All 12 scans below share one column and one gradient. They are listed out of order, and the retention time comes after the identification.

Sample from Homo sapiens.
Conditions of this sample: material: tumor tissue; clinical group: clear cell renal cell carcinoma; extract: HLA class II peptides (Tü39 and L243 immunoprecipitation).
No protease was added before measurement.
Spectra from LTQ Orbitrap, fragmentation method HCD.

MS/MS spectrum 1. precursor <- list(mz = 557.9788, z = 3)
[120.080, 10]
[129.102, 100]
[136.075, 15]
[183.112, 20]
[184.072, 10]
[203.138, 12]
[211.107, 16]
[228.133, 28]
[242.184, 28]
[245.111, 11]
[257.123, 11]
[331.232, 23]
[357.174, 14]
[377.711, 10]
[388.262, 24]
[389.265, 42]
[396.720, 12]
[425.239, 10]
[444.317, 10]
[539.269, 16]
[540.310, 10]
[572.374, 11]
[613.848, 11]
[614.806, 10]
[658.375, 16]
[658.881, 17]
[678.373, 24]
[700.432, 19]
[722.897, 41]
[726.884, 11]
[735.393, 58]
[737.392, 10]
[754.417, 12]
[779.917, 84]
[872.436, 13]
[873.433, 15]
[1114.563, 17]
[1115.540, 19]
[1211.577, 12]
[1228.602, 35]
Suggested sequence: INEIRQMSGAQIKIA - 0.99
Assigned peaks: 203.14 y2+, 211.11 b2-NH3+, 228.13 b2+, 242.18 internal IK, 257.12 internal GAQ, 331.23 y3+, 357.17 b3+, 377.71 b6++, 444.32 y4+, 572.37 y5+, 614.81 b11++, 658.38 y12++, 658.88 y12++ 13C, 700.43 y7+, 722.90 y13++, 726.88 b13-NH3++, 735.39 b13++, 737.39 b6-NH3+, 754.42 b6+, 779.92 y14++, 1211.58 b11-NH3+, 1228.60 b11+
Elution time: 50.5 minutes

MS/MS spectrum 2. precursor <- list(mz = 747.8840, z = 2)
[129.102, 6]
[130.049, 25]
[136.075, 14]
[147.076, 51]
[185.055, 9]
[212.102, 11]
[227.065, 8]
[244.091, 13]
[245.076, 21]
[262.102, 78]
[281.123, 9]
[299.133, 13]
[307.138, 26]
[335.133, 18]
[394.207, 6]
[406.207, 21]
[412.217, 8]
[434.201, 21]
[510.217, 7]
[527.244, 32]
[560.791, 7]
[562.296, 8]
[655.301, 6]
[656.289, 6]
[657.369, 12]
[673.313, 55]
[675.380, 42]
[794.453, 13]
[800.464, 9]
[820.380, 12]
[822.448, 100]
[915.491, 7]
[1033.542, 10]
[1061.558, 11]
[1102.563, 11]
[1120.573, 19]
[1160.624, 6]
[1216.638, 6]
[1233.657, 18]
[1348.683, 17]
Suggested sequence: GGGYVKLFPNSLDQ - 0.99
Assigned peaks: 130.05 y1-NH3+, 136.08 Imm-Y, 147.08 y1+, 212.10 internal PN, 244.09 y2-H2O+, 245.08 y2-NH3+, 262.10 y2+, 281.12 internal PNS-H2O, 299.13 internal PNS, 307.14 a4+, 335.13 b4+, 406.21 a5+, 412.22 internal PNSL, 434.20 b5+, 527.24 internal PNSLD, 560.79 b11++, 562.30 b6+, 655.30 y6-H2O+, 656.29 y6-NH3+, 657.37 b7-H2O+, 673.31 y6+, 675.38 b7+, 794.45 a8+, 820.38 y7+, 822.45 b8+, 1033.54 b10+, 1061.56 y9+, 1102.56 b11-H2O+, 1120.57 b11+, 1160.62 y10+, 1216.64 b12-NH3+, 1233.66 b12+, 1348.68 b13+
Elution time: 64.9 minutes

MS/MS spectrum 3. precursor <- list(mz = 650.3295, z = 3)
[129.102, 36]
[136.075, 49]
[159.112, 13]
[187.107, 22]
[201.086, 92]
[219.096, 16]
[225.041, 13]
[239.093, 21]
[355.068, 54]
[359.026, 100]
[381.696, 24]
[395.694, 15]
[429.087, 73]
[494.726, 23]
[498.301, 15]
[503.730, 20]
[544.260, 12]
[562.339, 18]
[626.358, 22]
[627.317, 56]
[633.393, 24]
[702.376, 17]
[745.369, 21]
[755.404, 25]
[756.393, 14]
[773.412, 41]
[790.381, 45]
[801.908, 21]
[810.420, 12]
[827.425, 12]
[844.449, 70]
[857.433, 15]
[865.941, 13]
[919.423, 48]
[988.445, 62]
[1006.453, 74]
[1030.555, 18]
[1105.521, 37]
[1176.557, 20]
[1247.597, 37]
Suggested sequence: DVRQQYESVAAKNLQEA - 0.99
Assigned peaks: 136.08 Imm-Y, 187.11 a2+, 201.09 y2-H2O+, 219.10 y2+, 395.69 b6++, 494.73 b8-H2O++, 503.73 b8++, 544.26 b9-H2O++, 627.32 b5+, 702.38 y6+, 745.37 b13++, 755.40 y7-H2O+, 773.41 y7+, 790.38 b6+, 801.91 b14++, 827.43 y8-NH3+, 844.45 y8+, 857.43 b15-NH3++, 865.94 b15++, 919.42 b7+, 988.45 b8-H2O+, 1006.45 b8+, 1030.56 y10+, 1105.52 b9+, 1176.56 b10+, 1247.60 b11+
Elution time: 50.9 minutes

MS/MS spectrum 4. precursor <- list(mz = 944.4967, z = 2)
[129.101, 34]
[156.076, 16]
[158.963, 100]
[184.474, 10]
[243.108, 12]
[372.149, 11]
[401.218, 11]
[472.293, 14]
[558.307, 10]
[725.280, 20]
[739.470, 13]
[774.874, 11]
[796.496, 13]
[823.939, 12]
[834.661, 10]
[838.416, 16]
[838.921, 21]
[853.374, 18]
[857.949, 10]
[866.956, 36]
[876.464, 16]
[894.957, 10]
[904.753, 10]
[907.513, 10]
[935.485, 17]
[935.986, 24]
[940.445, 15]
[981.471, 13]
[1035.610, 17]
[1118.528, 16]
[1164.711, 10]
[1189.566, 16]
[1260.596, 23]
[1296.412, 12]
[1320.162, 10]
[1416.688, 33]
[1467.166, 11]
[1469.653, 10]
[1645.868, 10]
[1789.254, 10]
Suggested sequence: VIKMGVAAHKKSHEESH - 0.99
Assigned peaks: 156.08 y1+, 243.11 y2+, 372.15 y3+, 472.29 b4+, 725.28 y6+, 838.42 y15++, 838.92 y15++ 13C, 853.37 y7+, 857.95 b16-H2O++, 866.96 b16++, 894.96 y16++, 907.51 b9+, 935.49 prec-H2O++, 935.99 prec-NH3++, 981.47 y8+, 1035.61 b10+, 1118.53 y9+, 1189.57 y10+, 1260.60 y11+, 1416.69 y13+, 1645.87 b15+
Elution time: 12.8 minutes

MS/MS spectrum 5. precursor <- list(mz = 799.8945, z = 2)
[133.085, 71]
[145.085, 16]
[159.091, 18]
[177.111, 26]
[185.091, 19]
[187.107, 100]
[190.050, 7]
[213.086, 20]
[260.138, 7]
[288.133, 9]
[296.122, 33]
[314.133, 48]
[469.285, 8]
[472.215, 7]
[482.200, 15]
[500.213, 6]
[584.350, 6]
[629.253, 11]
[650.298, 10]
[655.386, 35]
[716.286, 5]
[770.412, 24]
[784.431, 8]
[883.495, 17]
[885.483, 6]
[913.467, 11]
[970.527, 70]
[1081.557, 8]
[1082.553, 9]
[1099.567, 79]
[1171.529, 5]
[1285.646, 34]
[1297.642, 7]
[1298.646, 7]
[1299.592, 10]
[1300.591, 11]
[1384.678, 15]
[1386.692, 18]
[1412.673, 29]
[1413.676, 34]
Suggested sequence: DPTWESLDARQLPA - 0.99
Assigned peaks: 159.09 Imm-W, 185.09 a2+, 187.11 y2+, 213.09 b2+, 260.14 internal TW-CO, 288.13 internal TW, 296.12 b3-H2O+, 314.13 b3+, 469.29 internal ARQL, 472.22 a4+, 482.20 b4-H2O+, 500.21 b4+, 584.35 y5+, 629.25 b5+, 650.30 b11++, 655.39 y6+, 716.29 b6+, 770.41 y7+, 883.50 y8+, 970.53 y9+, 1081.56 y10-H2O+, 1082.55 y10-H2O+ 13C, 1099.57 y10+, 1171.53 b10+, 1285.65 y11+, 1299.59 b11+, 1300.59 b11+ 13C, 1384.68 a12+, 1386.69 y12+, 1412.67 b12+, 1413.68 b12+ 13C
Elution time: 67.7 minutes

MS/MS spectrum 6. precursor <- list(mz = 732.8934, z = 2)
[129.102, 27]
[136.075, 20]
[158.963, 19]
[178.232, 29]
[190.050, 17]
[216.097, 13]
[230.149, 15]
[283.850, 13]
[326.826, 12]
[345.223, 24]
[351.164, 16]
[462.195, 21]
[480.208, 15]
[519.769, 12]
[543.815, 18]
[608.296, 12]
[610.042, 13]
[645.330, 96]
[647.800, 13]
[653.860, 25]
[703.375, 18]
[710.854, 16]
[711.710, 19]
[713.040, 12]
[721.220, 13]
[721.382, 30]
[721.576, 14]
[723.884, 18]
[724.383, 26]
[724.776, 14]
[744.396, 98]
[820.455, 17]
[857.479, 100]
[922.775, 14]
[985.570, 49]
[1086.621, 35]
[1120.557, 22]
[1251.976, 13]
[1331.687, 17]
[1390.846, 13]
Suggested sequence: SAGYTKLVGQDVAR - 0.99
Assigned peaks: 136.08 Imm-Y, 216.10 b3+, 230.15 internal TK, 345.22 y3+, 462.20 b5-H2O+, 480.21 b5+, 543.82 y10++, 608.30 b6+, 645.33 y6+, 653.86 y12++, 703.38 b7-H2O+, 721.38 b7+, 723.88 prec-H2O++, 724.38 prec-NH3++, 744.40 y7+, 820.46 b8+, 857.48 y8+, 985.57 y9+, 1086.62 y10+, 1120.56 b11+
Elution time: 36.9 minutes

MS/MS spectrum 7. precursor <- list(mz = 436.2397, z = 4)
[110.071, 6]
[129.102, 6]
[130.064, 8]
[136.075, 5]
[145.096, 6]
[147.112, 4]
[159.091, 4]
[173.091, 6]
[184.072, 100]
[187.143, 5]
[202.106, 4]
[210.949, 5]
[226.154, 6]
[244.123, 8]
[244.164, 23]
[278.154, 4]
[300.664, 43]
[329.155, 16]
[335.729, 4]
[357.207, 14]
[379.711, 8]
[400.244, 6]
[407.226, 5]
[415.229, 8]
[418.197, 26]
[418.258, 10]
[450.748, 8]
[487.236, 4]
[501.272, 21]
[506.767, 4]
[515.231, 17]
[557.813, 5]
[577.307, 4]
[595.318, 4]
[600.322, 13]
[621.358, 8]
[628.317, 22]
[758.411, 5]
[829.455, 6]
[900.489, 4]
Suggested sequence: GDRWILTAAHTLYPK - 0.85; alternatively GDRWILTAAHTIYPK - 0.15
The sequence fits with Ile and with Leu.
Assigned peaks (best match): 110.07 Imm-H, 129.10 y1-H2O+, 136.08 Imm-Y, 147.11 y1+, 159.09 Imm-W, 226.15 y2-H2O+, 244.16 y2+, 329.16 b3+, 357.21 internal LTAA, 379.71 y6++, 407.23 y3+, 415.23 y7++, 450.75 y8++, 487.24 a4+, 501.27 y9++, 515.23 b4+, 557.81 y10++, 600.32 a5+, 621.36 y5+, 628.32 b5+, 758.41 y6+, 829.46 y7+, 900.49 y8+
Elution time: 60.0 minutes

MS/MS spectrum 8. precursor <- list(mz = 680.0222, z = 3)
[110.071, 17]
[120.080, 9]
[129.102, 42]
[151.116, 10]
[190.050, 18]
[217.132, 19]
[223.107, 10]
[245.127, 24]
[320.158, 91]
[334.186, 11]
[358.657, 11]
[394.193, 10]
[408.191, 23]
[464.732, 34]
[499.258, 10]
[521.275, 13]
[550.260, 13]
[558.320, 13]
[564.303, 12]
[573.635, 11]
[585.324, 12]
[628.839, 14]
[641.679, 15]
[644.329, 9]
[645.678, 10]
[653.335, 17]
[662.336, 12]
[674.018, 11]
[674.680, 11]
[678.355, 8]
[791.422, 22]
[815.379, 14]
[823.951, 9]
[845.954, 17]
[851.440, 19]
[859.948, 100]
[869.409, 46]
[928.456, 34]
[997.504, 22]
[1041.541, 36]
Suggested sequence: DGSHRYVILKSEPVHPFG - 0.99
Assigned peaks: 110.07 Imm-H, 120.08 Imm-F, 217.13 internal PF-CO, 223.11 y2+, 245.13 internal PF, 320.16 y3+, 334.19 internal PVH, 358.66 b6++, 408.19 b7++, 464.73 b8++, 499.26 y9++, 521.28 b9++, 585.32 b10++, 628.84 b11++, 641.68 y17+++, 653.34 y6+, 674.02 prec-H2O+++, 791.42 b14++, 815.38 b7+, 851.44 b15-NH3++, 859.95 b15++, 869.41 y8+, 928.46 b8+, 997.50 y9+, 1041.54 b9+
Elution time: 50.2 minutes

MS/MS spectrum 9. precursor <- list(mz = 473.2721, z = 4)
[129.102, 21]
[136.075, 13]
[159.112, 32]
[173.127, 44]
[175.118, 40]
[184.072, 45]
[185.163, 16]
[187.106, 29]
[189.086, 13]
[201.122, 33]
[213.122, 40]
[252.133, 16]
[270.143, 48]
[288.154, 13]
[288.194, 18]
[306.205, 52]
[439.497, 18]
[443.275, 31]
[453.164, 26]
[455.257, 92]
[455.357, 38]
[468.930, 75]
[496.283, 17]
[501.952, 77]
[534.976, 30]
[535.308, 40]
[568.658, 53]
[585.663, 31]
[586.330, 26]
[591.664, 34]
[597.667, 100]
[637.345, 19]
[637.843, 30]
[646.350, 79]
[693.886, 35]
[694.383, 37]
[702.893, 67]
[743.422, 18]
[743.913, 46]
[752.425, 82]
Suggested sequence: VSTVVLGAYDLRRRER - 0.99
Assigned peaks: 136.08 Imm-Y, 159.11 a2+, 173.13 internal TV-CO, 175.12 y1+, 187.11 b2+, 189.09 internal ST, 201.12 internal TV, 270.14 b3-H2O+, 288.15 b3+, 443.28 y6++, 468.93 y11+++, 501.95 y12+++, 534.98 y13+++, 535.31 y13+++ 13C, 568.66 y14+++, 597.67 y15+++, 637.35 y10-H2O++, 646.35 y10++, 693.89 y11-H2O++, 694.38 y11-NH3++, 702.89 y11++, 743.42 y12-H2O++, 743.91 y12-NH3++, 752.43 y12++
Elution time: 41.7 minutes

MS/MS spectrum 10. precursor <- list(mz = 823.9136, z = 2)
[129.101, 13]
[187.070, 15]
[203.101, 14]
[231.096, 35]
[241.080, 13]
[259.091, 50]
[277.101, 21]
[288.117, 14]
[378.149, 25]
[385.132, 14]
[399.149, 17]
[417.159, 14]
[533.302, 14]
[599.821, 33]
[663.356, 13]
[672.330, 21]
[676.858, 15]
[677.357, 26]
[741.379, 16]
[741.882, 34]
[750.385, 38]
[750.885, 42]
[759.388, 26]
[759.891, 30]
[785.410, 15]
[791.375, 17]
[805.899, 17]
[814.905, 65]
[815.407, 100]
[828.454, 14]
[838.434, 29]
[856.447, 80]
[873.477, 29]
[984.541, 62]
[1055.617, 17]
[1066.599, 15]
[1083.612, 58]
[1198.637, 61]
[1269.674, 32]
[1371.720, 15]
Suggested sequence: EGSEIRLAKVDATEE - 0.99
Assigned peaks: 187.07 b2+, 203.10 internal TE-CO, 231.10 internal TE, 259.09 y2-H2O+, 277.10 y2+, 288.12 internal DAT, 378.15 y3+, 385.13 b4-H2O+, 417.16 internal DATE, 533.30 b10-H2O++, 599.82 b11++, 672.33 b6+, 676.86 b13-H2O++, 677.36 b13-NH3++, 741.38 b14-H2O++, 750.39 b14++, 750.89 b14++ 13C, 759.39 y14++, 759.89 y14++ 13C, 785.41 b7+, 791.38 y7+, 814.91 prec-H2O++, 815.41 prec-H2O++ 13C, 828.45 a8+, 838.43 b8-H2O+, 856.45 b8+, 984.54 b9+, 1055.62 a10+, 1083.61 b10+, 1198.64 b11+, 1269.67 b12+
Elution time: 40.0 minutes

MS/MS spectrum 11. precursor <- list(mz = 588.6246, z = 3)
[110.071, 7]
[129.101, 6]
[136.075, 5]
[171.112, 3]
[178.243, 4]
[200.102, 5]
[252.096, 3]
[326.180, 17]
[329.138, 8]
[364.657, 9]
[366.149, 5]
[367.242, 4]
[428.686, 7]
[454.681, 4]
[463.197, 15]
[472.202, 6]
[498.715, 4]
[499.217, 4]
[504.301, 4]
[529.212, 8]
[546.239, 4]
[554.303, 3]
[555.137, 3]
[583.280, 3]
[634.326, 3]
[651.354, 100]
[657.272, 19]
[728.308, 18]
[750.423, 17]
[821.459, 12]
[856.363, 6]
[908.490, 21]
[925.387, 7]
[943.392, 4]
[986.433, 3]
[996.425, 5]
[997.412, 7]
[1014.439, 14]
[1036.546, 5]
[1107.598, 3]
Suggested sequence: HNNYQAQSAVPLRHE - 0.99
Assigned peaks: 110.07 Imm-H, 136.08 Imm-Y, 171.11 internal AV, 200.10 internal QA, 326.18 y5++, 329.14 b5++, 364.66 b6++, 366.15 b3+, 367.24 internal PLR, 428.69 b7++, 463.20 b8-H2O++, 472.20 b8++, 498.72 b9-H2O++, 499.22 b9-H2O++ 13C, 504.30 internal PLRH, 529.21 b4+, 554.30 y4+, 634.33 y5-NH3+, 651.35 y5+, 657.27 b5+, 728.31 b6+, 750.42 y6+, 821.46 y7+, 856.36 b7+, 908.49 y8+, 925.39 b8-H2O+, 943.39 b8+, 986.43 a9+, 996.43 b9-H2O+, 997.41 b9-NH3+, 1014.44 b9+, 1036.55 y9+
Elution time: 27.0 minutes

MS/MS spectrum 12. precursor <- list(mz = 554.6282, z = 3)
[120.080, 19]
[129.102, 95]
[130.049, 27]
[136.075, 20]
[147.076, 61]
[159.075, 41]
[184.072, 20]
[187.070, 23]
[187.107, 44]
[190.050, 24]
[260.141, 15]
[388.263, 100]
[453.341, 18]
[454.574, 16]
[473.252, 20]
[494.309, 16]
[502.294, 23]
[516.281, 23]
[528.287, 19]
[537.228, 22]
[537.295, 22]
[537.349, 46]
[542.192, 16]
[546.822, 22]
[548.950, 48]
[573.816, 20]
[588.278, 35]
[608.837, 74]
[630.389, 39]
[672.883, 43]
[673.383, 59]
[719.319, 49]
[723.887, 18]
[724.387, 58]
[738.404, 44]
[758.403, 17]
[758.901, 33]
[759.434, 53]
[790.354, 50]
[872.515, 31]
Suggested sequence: DAMKAAMALEKKLNQ - 0.99
Assigned peaks: 130.05 y1-NH3+, 147.08 y1+, 159.08 a2+, 187.07 b2+, 260.14 internal MK, 502.29 y4+, 516.28 y14+++, 548.95 prec-NH3+++, 588.28 b6+, 608.84 y11++, 630.39 y5+, 672.88 y12++, 673.38 y12++ 13C, 719.32 b7+, 738.40 y13++, 758.40 b14++, 759.43 y6+, 790.35 b8+, 872.52 y7+
Elution time: 55.8 minutes